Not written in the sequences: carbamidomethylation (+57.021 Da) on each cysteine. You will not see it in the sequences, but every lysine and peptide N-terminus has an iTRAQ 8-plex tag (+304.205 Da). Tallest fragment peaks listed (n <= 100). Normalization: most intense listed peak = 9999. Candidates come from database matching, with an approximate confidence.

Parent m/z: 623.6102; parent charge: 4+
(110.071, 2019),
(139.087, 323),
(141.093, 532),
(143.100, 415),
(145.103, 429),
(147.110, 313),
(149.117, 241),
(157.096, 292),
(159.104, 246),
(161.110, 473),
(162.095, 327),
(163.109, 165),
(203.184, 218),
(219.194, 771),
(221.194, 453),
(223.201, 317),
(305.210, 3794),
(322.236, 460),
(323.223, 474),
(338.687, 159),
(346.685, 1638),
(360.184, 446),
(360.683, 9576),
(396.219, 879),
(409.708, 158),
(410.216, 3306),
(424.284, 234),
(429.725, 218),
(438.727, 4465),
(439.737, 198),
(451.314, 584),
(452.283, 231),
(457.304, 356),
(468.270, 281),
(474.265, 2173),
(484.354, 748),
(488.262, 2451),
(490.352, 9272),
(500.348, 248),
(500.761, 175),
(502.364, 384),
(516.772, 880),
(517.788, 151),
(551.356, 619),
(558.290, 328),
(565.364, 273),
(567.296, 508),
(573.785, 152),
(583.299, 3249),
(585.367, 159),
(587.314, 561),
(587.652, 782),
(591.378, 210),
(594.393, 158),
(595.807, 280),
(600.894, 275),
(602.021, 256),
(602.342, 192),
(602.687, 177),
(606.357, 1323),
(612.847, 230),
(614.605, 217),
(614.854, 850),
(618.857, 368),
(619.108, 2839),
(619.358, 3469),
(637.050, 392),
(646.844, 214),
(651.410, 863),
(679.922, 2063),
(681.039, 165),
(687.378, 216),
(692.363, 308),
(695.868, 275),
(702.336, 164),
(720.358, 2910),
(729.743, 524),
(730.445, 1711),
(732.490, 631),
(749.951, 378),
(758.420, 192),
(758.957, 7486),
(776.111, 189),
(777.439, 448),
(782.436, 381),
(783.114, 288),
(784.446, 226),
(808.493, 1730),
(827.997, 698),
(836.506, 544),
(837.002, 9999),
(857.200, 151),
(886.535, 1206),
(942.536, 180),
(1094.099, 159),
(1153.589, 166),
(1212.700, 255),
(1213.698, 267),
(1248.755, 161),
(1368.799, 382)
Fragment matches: y1 +K = 451.314; y4 +PAI = 732.490; y7^2+ +VNR = 551.356; y8^2+ +V = 600.894; y9^2+ +T = 651.410; y10^2+ +G = 679.922; y11^2+ +T = 730.445; y12^2+ +G = 758.957; y13^2+ +V = 808.493; y14^2+ +G = 837.002; y15^2+ +V = 886.535; y16^3+ +H = 637.050; b1 +Y = 468.270; b2 +D = 583.299; b3 +H = 720.358; b3^2+ = 360.683; b4^2+ +V = 410.216; b5^2+ +G = 438.727; b6^2+ +V = 488.262; b7^2+ +G = 516.772; b8^2+ +T = 567.296; b9^2+ +G = 595.807; b11^2+ +TV = 695.868; b14^3+ +VNR = 587.314; b17^3+ +PAI = 681.039; y12-H2O^2+ = 749.951; y14-H2O^2+ = 827.997; b5-H2O^2+ = 429.725; b8-H2O^2+ = 558.290; a3 = 692.363; precursor-H2O^4+ = 619.108; precursor-NH3^4+ = 619.358; VG internal = 157.096; imm H = 110.071; cleaved tag = 305.210; b14^3+ iso1 = 587.652
Likeliest peptide: YDHVGVGTGTVVNRPAIK
Certainty: 99%
Modifications: only the fixed ones; Elemental formula: C97[13C]14H183N31[15N]2O31; Calculated monoisotopic mass: 2490.4168 Da; Mass error: -2.1 ppm; Share of listed intensity explained: 68%; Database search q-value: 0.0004; Species: Phaeodactylum tricornutum; Precursor neutral mass: 2490.412 Da; Residues the ladder does not order: V12-R14, P15-I17

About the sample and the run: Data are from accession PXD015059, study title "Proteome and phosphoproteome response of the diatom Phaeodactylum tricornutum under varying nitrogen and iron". The sample material stems from Phaeodactylum tricornutum. Recorded for this sample: material: cells. The protease used was trypsin. MS used: LTQ Orbitrap Velos.